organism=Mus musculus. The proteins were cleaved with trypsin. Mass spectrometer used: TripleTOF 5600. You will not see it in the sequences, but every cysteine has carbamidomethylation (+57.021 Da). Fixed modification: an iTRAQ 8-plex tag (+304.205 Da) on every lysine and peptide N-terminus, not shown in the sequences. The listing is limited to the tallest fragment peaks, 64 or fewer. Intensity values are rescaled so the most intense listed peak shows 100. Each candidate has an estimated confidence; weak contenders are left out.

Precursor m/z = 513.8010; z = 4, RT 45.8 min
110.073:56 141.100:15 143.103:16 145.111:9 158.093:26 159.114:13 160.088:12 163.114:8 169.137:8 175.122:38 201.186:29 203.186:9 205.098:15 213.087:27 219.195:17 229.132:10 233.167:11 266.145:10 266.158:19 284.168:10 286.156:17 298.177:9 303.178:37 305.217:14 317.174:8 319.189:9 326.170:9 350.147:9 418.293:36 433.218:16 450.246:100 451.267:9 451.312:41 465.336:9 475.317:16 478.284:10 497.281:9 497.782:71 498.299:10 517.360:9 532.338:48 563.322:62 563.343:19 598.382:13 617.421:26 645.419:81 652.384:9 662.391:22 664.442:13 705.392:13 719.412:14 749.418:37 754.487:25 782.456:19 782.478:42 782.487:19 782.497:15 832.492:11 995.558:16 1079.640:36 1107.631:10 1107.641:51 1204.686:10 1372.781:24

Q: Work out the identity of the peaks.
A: 175.122 [y1] | 303.178 [y3] | 450.246 [y4] | 563.322 [y5] | 662.391 [y6] | 749.418 [y7] | 418.293 [b1] | 475.317 [b2] | 532.338 [b3] | 645.419 [b4] | 782.487 [b5] | 497.782 [b7++] | 1107.641 [b8] | 1204.686 [b9] | 652.384 [b10++] | 158.093 [y1-NH3] | 229.132 [y2-NH3] | 286.156 [y3-NH3] | 433.218 [y4-NH3] | 1372.781 [b11-H2O] | 617.421 [a4] | 754.487 [a5] | 1079.640 [a8] | 205.098 [internal FG] | 213.087 [internal PD] | 326.170 [internal PDI] | 110.073 [Imm-H]

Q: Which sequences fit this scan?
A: IGGLHPDIPVSVIFGAR
Match probability: 99%